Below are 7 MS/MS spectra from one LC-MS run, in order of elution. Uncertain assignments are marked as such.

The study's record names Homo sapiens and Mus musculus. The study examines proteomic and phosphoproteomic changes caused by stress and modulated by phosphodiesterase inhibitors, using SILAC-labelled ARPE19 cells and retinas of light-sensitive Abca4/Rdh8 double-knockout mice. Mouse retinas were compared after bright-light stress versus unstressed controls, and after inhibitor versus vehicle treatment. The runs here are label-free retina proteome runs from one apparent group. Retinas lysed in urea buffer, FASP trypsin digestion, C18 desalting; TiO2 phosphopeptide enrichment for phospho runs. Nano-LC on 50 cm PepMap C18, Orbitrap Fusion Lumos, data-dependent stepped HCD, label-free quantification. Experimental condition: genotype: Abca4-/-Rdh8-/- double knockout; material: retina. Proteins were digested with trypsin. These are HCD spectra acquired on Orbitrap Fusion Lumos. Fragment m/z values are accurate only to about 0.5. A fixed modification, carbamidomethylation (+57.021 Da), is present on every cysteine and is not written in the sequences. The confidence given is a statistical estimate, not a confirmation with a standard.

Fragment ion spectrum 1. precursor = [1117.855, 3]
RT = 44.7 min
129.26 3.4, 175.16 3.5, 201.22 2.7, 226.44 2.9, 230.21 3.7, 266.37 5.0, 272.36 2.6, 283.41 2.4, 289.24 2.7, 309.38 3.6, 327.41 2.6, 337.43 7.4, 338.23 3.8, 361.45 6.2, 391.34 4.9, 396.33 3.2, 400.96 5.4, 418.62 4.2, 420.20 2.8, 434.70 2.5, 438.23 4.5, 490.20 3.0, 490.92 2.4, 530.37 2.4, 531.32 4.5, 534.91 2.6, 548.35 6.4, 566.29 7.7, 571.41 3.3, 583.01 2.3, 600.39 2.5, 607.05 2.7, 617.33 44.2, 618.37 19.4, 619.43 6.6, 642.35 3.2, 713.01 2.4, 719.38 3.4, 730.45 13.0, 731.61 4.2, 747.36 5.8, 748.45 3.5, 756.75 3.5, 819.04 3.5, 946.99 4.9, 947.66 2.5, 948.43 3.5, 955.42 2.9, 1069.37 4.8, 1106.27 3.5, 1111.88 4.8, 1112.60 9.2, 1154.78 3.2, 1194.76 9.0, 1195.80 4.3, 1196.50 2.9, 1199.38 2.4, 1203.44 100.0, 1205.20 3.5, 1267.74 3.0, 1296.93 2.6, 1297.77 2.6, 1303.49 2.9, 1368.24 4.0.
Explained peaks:
175.16  y1
391.34  y3
617.33  y5
730.45  y6
1106.27  y20^2
1154.78  y21^2
1203.44  y22^2
1267.74  y23^2
289.24  b2
747.36  b6
571.41  b10^2
642.35  b12^2
719.38  a6
731.61  y6 13C
748.45  b6 13C
Best match: KCEAEEAEPPAATQPQTSETQ[Deamidated]ISHLPESER, probability 50% / KCEAEEAEPPAATQPQ[Deamidated]TSETQISHLPESER, probability 20% / KCEAEEAEPPAATQ[Deamidated]PQTSETQISHLPESER, probability 10%
The peaks do not settle the modification site.
Taxon: Mus musculus
Measured neutral mass: 3350.543 Da

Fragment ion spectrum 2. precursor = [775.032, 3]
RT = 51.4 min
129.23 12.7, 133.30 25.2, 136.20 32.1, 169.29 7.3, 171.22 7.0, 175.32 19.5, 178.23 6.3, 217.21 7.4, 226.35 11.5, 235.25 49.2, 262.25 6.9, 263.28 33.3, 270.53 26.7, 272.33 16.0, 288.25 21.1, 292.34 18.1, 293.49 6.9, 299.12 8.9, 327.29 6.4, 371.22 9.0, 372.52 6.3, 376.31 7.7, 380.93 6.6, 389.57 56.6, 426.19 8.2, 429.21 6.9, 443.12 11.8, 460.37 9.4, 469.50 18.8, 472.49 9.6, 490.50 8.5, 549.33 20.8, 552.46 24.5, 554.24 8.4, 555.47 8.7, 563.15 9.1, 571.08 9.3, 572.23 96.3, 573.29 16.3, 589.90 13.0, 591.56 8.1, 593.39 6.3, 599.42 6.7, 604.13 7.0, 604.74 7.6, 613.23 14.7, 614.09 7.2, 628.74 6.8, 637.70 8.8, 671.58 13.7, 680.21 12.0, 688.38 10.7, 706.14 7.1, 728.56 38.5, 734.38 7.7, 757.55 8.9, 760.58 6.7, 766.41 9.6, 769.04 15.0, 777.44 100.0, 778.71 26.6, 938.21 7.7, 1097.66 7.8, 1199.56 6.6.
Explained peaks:
175.32  y1
288.25  y2
552.46  y4
777.44  y6
469.50  y7^2
1097.66  y8
549.33  y8^2
263.28  b2
426.19  b3
563.15  b9^2
613.23  b10^2
760.58  y6-NH3
235.25  a2
389.57  y3 or y6^2
554.24  b4 or b9-H2O^2
769.04  prec-H2O^3
136.20  imm(Y)
Best match: YVYKPVMDQTCCPQYTIR as its M+1 isotope, probability 90%
Calculated monoisotopic mass: 2321.0643 Da
Taxon: Mus musculus
Measured neutral mass: 2322.074 Da (M+1 peak)

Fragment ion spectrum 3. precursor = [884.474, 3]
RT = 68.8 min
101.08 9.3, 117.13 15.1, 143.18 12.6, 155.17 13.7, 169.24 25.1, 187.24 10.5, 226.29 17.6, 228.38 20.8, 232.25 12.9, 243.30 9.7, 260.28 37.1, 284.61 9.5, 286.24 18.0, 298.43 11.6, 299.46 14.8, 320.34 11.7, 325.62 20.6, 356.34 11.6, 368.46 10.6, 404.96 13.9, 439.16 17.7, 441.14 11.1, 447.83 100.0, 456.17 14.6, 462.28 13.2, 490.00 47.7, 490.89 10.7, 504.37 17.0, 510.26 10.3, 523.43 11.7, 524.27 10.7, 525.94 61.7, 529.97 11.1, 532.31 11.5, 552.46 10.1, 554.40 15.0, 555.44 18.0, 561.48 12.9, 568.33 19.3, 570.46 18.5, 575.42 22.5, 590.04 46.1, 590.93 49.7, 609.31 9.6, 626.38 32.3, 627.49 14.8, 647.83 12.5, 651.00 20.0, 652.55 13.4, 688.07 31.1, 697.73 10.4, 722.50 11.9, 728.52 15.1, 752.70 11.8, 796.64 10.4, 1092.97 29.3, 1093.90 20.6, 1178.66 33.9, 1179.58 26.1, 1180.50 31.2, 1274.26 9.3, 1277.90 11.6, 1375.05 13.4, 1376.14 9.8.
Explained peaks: no ion series assigned
Best match: no peptide assigned
Measured neutral mass: 2650.400 Da

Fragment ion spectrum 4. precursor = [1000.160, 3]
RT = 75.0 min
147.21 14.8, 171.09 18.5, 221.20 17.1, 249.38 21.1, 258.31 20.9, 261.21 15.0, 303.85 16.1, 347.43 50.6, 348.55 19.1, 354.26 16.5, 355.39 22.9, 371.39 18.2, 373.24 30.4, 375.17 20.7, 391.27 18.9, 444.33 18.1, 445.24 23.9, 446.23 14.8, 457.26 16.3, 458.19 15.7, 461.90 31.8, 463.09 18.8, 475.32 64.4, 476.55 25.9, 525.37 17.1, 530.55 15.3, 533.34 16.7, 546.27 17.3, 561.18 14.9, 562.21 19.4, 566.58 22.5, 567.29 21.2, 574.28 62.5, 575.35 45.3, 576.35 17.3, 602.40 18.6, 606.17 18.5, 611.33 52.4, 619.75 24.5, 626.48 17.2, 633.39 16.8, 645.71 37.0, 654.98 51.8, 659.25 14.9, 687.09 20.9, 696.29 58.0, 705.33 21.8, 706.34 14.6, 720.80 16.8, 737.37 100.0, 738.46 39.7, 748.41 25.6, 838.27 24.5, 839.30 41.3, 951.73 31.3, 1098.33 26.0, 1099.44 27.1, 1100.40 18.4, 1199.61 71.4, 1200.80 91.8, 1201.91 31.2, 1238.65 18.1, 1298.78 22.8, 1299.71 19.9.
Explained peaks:
147.21  y1
347.43  y3
475.32  y4
574.28  y5
737.37  y6
838.27  y7
951.73  y8
1098.33  y9
1199.61  y10
1298.78  y11
1238.65  b11
619.75  b11^2
457.26  y4-H2O
748.41  b14-H2O^2 or b6-NH3
738.46  y6 13C
1299.71  y11 13C
Best match: QELEQHSVDTASTSDAVTFITYVQSLK as its M+1 isotope, probability 85%
Calculated monoisotopic mass: 2996.4615 Da
Measured neutral mass: 2997.458 Da (M+1 peak)

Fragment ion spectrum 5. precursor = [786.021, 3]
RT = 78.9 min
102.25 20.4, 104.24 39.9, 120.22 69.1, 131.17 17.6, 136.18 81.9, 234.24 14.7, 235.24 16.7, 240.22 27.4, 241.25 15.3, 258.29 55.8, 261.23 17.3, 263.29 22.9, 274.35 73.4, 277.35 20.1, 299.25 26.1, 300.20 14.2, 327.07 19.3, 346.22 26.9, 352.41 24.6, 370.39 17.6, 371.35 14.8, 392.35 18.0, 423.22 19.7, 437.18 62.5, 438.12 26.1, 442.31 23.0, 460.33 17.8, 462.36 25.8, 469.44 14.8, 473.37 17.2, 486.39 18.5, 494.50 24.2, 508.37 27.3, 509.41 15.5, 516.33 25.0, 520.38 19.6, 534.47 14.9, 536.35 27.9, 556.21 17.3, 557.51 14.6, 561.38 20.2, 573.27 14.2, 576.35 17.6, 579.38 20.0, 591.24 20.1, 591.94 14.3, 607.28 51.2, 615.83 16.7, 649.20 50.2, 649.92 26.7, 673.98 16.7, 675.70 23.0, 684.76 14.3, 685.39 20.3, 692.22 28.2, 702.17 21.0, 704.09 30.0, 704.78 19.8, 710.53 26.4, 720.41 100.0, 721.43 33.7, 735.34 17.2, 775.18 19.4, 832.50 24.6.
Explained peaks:
234.24  y2
462.36  y4
832.50  y8
327.07  b2
442.31  b3
486.39  b7^2
299.25  a2
591.24  y5 or y11^2
710.53  b5 or b11-H2O^2
120.22  imm(F)
136.18  imm(Y)
Best match: YYDPK[Carbamyl]TCGFDFSGALEDISK, probability 80% / [Carbamyl]-YYDPKTCGFDFSGALEDISK, probability 5%
The peaks do not settle the modification site.
Taxon: Mus musculus
Measured neutral mass: 2355.041 Da

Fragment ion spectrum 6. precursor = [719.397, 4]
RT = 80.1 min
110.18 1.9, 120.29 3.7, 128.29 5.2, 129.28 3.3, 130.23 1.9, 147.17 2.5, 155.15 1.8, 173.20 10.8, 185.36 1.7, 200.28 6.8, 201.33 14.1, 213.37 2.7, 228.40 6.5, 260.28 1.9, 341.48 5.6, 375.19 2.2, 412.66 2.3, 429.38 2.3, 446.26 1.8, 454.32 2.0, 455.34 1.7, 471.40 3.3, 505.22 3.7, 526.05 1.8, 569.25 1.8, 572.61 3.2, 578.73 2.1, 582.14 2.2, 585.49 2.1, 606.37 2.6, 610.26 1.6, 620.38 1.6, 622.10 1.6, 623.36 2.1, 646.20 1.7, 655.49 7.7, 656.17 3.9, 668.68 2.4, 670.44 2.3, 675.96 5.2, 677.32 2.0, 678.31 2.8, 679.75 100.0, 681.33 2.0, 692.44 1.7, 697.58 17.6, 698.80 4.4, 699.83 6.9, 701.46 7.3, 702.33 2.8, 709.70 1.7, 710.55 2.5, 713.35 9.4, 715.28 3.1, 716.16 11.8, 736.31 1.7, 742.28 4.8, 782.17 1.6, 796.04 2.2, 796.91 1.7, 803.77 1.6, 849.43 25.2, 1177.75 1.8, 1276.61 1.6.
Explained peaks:
147.17  y1
697.58  y12^2
228.40  b2
341.48  b3
200.28  a2
715.28  prec-H2O^4
120.29  imm(F)
Best match: NLISPDLGVVFLNVPENLKNPEPN[Deamidated]IK, probability 45% / NLISPDLGVVFLN[Deamidated]VPENLKNPEPNIK, probability 15% / NLISPDLGVVFLNVPENLKN[Deamidated]PEPNIK, probability 10% / NLISPDLGVVFLNVPEN[Deamidated]LKNPEPNIK, probability 5%
The peaks do not settle the modification site.
Measured neutral mass: 2873.559 Da

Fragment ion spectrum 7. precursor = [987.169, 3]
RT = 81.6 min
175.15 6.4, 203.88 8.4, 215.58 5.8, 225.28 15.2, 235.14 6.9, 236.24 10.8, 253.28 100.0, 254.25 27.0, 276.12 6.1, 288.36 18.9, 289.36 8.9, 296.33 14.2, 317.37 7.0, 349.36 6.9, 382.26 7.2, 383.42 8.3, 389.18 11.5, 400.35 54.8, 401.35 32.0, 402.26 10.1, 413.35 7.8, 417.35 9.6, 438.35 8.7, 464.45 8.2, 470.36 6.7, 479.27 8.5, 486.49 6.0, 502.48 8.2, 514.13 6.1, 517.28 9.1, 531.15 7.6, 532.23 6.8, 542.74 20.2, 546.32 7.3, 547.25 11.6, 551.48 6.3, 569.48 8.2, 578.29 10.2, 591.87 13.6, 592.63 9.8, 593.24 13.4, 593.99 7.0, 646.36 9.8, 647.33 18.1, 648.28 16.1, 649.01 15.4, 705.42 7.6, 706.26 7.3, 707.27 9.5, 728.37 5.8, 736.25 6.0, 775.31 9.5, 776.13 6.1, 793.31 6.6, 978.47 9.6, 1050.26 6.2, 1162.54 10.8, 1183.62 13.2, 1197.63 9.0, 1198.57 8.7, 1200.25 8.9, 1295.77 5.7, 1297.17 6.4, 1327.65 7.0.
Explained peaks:
349.36  y3
175.15  y3^2
593.24  y5
793.31  y7
1162.54  y11
464.45  b9^2
542.74  b11^2
591.87  b12^2
1295.77  b13
1183.62  b23^2
Best match: LGRPSLSSEVGVIICDISNPASLDEMAK as its M+1 isotope, probability 35%
Measured neutral mass: 2958.485 Da (M+1 peak)